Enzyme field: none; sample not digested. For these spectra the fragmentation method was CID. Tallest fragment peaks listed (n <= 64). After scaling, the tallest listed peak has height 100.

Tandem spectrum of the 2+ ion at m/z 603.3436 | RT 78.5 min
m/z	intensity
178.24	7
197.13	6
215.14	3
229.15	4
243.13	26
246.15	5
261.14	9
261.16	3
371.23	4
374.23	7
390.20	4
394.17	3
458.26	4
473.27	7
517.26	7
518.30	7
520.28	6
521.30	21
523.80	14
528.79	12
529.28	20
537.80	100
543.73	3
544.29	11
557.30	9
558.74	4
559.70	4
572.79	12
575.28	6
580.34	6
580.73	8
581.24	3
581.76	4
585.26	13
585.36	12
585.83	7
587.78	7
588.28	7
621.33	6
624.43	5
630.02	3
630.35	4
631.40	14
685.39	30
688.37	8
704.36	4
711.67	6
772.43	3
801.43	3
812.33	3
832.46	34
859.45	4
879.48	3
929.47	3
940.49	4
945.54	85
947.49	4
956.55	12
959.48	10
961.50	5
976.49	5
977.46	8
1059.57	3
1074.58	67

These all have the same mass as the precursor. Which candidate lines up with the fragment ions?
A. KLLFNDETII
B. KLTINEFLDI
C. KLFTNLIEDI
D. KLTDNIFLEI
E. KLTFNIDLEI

D. Matched ions (b and y): 4 for A, 2 for B, 2 for C, 10 for D and 7 for E.

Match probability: 0.99
Annotated peaks:
m/z 197.13: internal-LT-H2O
m/z 215.14: internal-LT
m/z 243.13: y2-H2O
m/z 261.14: y2
m/z 261.16: internal-IF
m/z 374.23: y3
m/z 390.20: internal-FLE
m/z 458.26: b4
m/z 473.27: b8^2
m/z 521.30: y4
m/z 528.79: b9-H2O^2
m/z 529.28: b9-NH3^2
m/z 537.80: b9^2
m/z 685.39: b6
m/z 832.46: b7
m/z 945.54: b8
m/z 1059.57: y9-H2O
m/z 1074.58: b9